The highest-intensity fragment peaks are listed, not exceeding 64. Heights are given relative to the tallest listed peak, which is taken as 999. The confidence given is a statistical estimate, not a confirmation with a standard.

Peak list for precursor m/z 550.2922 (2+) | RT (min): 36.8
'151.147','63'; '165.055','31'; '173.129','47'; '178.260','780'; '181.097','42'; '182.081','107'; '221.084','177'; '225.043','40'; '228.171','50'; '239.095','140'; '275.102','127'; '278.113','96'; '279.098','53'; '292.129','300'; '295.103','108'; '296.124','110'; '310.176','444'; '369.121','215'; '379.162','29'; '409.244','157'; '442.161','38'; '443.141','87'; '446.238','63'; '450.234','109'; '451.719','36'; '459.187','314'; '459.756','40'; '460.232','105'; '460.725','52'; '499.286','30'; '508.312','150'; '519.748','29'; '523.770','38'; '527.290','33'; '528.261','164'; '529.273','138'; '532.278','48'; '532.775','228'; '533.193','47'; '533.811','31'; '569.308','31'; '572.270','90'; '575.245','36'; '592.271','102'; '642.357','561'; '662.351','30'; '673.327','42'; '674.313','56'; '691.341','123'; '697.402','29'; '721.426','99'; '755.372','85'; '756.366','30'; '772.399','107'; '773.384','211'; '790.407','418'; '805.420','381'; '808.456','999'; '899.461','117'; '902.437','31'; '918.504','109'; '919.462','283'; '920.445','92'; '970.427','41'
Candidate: YQSNVVVKY, 99%
Chemical formula: C51H78N12O15; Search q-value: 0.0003; Protein match: Noelin-2 (OLFM2, O95897); Protein positions: 283-291; Stretches of unproven order: Y1-Q2, N4-V5
Labelled peaks:
y1: 182.081
int(VK): 228.171
b2-NH3: 275.102
b2: 292.129
y2: 310.176
b3: 379.162
y3: 409.244
b8(2+): 459.756
y4: 508.312
b5-NH3: 575.245
b5: 592.271
b6-H2O: 673.327
b6-NH3: 674.313
b6: 691.341
y6: 721.426
b7-H2O: 772.399
b7-NH3: 773.384
b7: 790.407
y7: 808.456
b8: 918.504
Probably co-isolated: GRSEVIYNY, 2+, precursor 550.77. Ions: y2 296.124, y3 459.187, b5 529.273, y4 572.270, b6 642.357, b7 805.420, b8 919.462

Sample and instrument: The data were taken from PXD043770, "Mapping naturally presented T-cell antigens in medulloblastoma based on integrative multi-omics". Sample origin: Homo sapiens. Immunopeptidomics atlas of medulloblastoma: HLA class I and class II peptides were immunoprecipitated from tumors of patients and sequenced by LC-MS/MS to find tumor-associated antigens, compared against a benign immunopeptidome database and integrated with transcriptomic and epigenetic data. Each tumor gives HLA class I and, for some, class II eluates, often with repeated injections. Sample conditions: material: brain tumor tissue; clinical group: medulloblastoma; extract: HLA class I immunoprecipitation (W6/32). Keep in mind that nobody digested this sample with a protease before measuring it. The spectra come from Orbitrap Fusion Lumos, and fragmentation was by CID.